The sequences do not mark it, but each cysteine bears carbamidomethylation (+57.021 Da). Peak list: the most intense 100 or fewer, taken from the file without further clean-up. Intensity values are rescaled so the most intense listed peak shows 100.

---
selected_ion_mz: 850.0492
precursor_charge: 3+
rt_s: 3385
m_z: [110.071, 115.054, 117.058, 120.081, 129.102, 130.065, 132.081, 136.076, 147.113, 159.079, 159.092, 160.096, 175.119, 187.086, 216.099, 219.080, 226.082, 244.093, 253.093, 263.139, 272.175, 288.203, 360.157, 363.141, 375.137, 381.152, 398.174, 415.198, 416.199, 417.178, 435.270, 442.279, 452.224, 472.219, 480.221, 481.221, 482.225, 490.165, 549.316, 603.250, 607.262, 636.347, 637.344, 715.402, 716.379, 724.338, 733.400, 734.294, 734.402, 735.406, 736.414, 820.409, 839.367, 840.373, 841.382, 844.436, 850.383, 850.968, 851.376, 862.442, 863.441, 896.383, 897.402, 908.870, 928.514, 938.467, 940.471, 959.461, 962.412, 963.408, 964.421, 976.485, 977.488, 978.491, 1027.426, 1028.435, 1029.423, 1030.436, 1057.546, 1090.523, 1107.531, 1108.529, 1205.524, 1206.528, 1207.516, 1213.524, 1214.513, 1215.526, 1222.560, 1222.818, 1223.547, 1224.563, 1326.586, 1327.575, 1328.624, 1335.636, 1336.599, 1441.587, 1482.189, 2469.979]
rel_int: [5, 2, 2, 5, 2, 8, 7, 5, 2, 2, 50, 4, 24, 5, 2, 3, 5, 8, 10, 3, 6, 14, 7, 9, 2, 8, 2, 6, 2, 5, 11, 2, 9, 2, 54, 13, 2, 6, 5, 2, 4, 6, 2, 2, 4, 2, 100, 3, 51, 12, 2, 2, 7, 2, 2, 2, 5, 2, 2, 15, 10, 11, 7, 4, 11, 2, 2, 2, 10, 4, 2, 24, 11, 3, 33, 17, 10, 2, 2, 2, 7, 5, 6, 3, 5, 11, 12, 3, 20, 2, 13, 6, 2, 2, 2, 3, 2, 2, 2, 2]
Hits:
#1 HDQVPFDGMWIDMNEPSNFIR: very strong, 99%
Modified residues: none | Calculated monoisotopic mass: 2547.1311 Da | Error: -2.1 ppm | From protein: Lysosomal alpha-glucosidase (GAA, P10253) | Position in protein: 507-527 | Organism: Homo sapiens | Neutral mass: 2547.126 Da
Fragment ions: 733.400 = y6, 480.221 = b4, 734.402 = y6 isotope, 159.092 = immonium W, 1027.426 = b9, 175.119 = y1, 976.485 = y8, 1222.560 = y10, 1028.435 = b9 isotope, 862.442 = y7, 288.203 = y2, 481.221 = b4 isotope, 735.406 = y6 2nd isotope, 977.488 = y8 isotope, 896.383 = b8, 1213.524 = b10, 435.270 = y3, 253.093 = b2, 863.441 = y7 isotope, 363.141 = b3-H2O, 452.224 = a4, 244.093 = int(DQ), 381.152 = b3, 1107.531 = y9, 839.367 = b7, 360.157 = int(PFD), 636.347 = y5, 1205.524 = y10-NH3, 415.198 = int(WID), 110.071 = immonium H, 120.081 = immonium F, 549.316 = y4, 417.178 = int(PFDG), 1108.529 = y9 isotope, 607.262 = b10²⁺, 716.379 = y6-NH3, 160.096 = immonium W isotope, 734.294 = int(PFDGMW), 978.491 = y8 2nd isotope, 1206.528 = y10-NH3 isotope, 1335.636 = y11, 840.373 = b7 isotope, 1326.586 = b11, 959.461 = y8-NH3, 482.225 = b4 2nd isotope, 724.338 = b6, 416.199 = int(WID) isotope, 844.436 = y7-H2O, 216.099 = int(DQ-CO), 736.414 = y6 3rd isotope, 841.382 = b7 2nd isotope

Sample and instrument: Organism of origin: Homo sapiens. For these spectra the fragmentation method was HCD.